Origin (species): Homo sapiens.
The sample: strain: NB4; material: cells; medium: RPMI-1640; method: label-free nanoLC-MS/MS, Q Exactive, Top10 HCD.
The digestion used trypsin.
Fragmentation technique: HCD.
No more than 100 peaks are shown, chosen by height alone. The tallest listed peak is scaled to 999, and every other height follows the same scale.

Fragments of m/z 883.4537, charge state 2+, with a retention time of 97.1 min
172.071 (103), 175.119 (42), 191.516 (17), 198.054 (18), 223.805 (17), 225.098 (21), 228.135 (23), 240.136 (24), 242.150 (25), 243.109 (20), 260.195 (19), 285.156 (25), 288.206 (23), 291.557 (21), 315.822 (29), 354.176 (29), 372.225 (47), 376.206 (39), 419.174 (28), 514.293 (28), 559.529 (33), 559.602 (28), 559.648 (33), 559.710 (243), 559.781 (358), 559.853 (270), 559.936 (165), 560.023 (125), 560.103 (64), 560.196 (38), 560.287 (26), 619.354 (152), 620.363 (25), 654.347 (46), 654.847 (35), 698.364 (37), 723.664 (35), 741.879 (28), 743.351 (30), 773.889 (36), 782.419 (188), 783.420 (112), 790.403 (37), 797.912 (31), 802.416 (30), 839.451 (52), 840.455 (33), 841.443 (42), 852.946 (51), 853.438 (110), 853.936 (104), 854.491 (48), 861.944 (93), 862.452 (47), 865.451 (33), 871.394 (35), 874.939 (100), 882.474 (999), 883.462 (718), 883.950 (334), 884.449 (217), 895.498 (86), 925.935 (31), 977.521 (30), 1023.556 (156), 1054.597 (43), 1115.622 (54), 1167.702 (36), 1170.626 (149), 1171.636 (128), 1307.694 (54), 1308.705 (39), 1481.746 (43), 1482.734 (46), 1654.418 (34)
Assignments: b1 = 172.071, y1 = 175.119, b2 = 285.156, y2 = 288.206, b3-H2O = 354.176, y5 = 619.354, y10(2+) = 654.347, y10(2+) iso1 = 654.847, b6 = 743.351, y6 = 782.419, y6 iso1 = 783.420, y13(2+) = 797.912, b7 = 871.394, precursor-NH3(2+) = 874.939, y7 = 895.498, y8 = 1023.556, y9 = 1170.626, y9 iso1 = 1171.636, y10 = 1307.694, y10 iso1 = 1308.705, y12 = 1481.746
Putative peptide: (carb)-QLSSHFQIYPFSLR (prob. 0.99)
Molecular formula: C82H120N22O22 | Precursor mass error: -1.1 ppm | Matched intensity: 24% | Backbone bonds with an ion: 10 of 13 | Organism: Homo sapiens | Neutral mass: 1764.893 Da